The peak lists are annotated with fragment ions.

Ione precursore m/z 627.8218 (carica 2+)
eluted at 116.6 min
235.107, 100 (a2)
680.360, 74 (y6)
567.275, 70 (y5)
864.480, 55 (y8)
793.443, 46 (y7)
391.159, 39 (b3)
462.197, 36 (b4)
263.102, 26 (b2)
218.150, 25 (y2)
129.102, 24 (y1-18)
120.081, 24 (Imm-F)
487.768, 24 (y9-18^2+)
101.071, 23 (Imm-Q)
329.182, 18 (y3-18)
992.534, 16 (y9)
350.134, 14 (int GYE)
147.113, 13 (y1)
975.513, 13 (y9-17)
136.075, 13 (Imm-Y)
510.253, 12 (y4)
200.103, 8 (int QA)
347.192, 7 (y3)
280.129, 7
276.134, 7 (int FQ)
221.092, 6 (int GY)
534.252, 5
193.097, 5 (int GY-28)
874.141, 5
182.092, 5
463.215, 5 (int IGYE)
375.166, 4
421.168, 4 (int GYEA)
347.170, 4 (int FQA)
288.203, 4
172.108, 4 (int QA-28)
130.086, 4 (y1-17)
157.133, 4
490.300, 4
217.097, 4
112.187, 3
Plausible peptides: {"DFQAIIGYEAK": "99%"}
Modifications: none | Elemental formula: C58H87N13O18 | Matched intensity: 94% | Bond coverage: 9 of 10 | Source protein: Tryptophan synthase beta chain (trpB, B9L9L1) | Residues whose order the peaks leave open: D1-F2

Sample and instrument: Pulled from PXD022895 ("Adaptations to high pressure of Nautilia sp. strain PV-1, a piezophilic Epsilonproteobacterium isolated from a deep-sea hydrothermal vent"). Organism(s): Nautilia sp. PV-1. Conditions of this sample: strain: PV-1; material: cells; genome: NZ_CP026530. The protease used was trypsin. Mass spectrometer: Q Exactive HF.